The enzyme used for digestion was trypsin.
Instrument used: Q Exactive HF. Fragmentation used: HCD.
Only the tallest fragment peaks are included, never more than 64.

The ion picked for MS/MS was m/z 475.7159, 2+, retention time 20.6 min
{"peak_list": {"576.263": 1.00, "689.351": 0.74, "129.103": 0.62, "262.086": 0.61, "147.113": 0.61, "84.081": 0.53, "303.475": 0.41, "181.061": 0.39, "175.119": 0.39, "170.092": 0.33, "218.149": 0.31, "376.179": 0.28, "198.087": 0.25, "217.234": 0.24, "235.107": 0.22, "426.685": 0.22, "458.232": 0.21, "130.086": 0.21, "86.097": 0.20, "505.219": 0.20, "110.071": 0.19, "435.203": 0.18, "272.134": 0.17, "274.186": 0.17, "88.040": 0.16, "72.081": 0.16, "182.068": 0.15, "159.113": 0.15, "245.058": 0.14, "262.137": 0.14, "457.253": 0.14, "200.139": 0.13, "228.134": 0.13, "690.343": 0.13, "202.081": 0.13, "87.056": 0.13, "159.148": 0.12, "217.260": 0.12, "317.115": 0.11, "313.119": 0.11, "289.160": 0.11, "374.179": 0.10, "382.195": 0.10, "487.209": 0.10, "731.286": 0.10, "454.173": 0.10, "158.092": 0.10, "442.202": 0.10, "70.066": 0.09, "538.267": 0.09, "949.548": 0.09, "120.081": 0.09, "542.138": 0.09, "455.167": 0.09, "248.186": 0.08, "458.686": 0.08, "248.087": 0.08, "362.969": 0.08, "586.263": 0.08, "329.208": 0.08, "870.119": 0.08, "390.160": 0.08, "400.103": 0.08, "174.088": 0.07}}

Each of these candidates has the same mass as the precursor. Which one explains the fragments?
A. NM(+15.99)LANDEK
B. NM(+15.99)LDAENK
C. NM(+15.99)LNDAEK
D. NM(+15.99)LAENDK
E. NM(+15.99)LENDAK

D, sequence NM(+15.99)LAENDK.

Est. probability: 0.99
Assignments: 84.081 -> immonium K-NH3; 86.097 -> immonium L/I; 87.056 -> a1+; 88.040 -> immonium D; 129.103 -> y1-H2O+; 130.086 -> y1-NH3+; 147.113 -> y1+; 198.087 -> b2-CH4SO+; 245.058 -> b2-NH3+; 262.086 -> b2+; 262.137 -> y2+; 376.179 -> y3+; 487.209 -> y4-H2O+; 505.219 -> y4+; 576.263 -> y5+; 689.351 -> y6+